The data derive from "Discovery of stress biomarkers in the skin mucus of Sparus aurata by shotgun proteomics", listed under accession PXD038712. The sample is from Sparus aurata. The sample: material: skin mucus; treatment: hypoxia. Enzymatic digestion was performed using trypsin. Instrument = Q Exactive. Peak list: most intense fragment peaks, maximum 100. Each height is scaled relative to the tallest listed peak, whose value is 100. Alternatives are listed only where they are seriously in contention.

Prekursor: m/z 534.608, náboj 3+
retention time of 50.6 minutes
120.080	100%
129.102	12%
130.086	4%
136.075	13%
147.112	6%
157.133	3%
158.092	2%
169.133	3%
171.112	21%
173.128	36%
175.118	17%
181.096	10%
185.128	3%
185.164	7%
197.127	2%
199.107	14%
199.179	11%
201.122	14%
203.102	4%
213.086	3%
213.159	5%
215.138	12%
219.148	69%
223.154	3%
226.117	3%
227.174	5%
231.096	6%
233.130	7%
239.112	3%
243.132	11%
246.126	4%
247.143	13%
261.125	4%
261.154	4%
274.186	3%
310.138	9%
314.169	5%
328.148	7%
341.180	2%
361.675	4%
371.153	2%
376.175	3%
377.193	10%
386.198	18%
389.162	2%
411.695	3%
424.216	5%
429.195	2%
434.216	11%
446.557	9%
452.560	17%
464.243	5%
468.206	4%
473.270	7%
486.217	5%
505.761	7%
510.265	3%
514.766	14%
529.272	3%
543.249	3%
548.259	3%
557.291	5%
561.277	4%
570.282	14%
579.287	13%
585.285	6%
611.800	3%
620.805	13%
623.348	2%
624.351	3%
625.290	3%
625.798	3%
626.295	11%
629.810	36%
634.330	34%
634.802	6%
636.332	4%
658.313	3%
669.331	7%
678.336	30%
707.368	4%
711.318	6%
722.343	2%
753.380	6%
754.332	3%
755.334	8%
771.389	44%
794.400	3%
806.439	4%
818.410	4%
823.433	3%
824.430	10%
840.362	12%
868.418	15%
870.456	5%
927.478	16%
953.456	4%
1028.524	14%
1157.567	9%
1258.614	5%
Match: FVPTETGVHTVC[+57.0215]VR (confidence 99%)
Chemical formula: C70H112N20O21S
Intensity explained: 70%
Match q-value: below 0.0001
Source protein: Filamin A (flna, A0A671TIY6)
Position in protein: 2155-2168
Organism: Sparus aurata
Measured neutral mass: 1600.802 Da
Order not fixed by the main ion series: F1-V2, T10-V11
Explained peaks: 120.080 imm. F; 219.148 a_2+; 771.389 y_6+; 173.128 int TV-CO; 629.810 y_11++; 634.330 y_5+; 678.336 y_12++; 171.112 int PT-CO; 386.198 y_6++; 175.118 y_1+; 452.560 y_12+++; 927.478 y_8+; 514.766 y_9++; 199.107 int PT; 570.282 y_10-H2O++; 201.122 int TV; 1028.524 y_9+; 579.287 y_10++; 247.143 b_2+; 620.805 y_11-H2O++; 434.216 y_3+; 377.193 y_6-H2O++; 181.096 int PT-H2O; 310.138 int PTE-H2O; 1157.567 y_10+; 505.761 y_9-H2O++; 669.331 y_12-H2O++; 328.148 int PTE; 231.096 int TE; 753.380 y_6-H2O+; 585.285 int PTETGV; 464.243 y_8++; 1258.614 y_11+; 870.456 y_7+; 486.217 int PTETG; 203.102 int TE-CO; 169.133 int VP-CO; 274.186 y_2+; 239.112 int HT; 213.086 int TE-H2O; 389.162 int TETG; 429.195 int PTET; 197.127 int VP; 158.092 y_1-NH3+